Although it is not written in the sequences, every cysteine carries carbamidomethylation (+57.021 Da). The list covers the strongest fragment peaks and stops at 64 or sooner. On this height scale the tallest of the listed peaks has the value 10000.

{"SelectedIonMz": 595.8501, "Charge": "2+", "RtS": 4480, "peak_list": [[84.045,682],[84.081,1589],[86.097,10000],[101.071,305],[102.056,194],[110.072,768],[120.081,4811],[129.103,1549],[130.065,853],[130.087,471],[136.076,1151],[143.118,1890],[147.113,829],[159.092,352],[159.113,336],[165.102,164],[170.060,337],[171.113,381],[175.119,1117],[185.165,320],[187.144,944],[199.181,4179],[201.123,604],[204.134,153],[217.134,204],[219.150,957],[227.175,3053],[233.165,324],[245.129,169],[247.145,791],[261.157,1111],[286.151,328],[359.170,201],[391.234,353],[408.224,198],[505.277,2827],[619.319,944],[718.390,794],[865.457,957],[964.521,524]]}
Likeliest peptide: LLVFVNPFGGK - almost certain
Monoisotopic mass: 1189.6859 Da
Mass error: -0.2 ppm
Matched intensity: 76%
Bonds covered: 9 of 10
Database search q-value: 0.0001
Measured neutral mass: 1189.686 Da
Order not fixed by the main ion series: none
Assigned peaks: imm(L/I) = 86.10 | imm(F) = 120.08 | a2 = 199.18 | b2 = 227.18 | y5 = 505.28 | imm(K-NH3) = 84.08 | y1-H2O = 129.10 | y3 = 261.16 | y8 = 865.46 | internal VF-CO = 219.15 | y6 = 619.32 | y1 = 147.11 | y7 = 718.39 | internal VF = 247.15 | y9 = 964.52 | y1-NH3 = 130.09 | internal PF-CO = 217.13 | internal NPF = 359.17 | y4 = 408.22 | internal PF = 245.13 | y2 = 204.13

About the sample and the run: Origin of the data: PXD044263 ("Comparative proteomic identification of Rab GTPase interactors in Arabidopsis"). Species: Arabidopsis thaliana. Sample details: strain: Col-0; material: roots; treatment: naphthyl acetic acid; dose: 5 µM; time: 3 days after treatment (17 days growth); medium: 0.3x Murashige and Skoog, 1% sucrose, liquid; extract: anti-GFP co-immunoprecipitation of crosslinked microsomes. enzyme=trypsin. Data were collected on Q Exactive.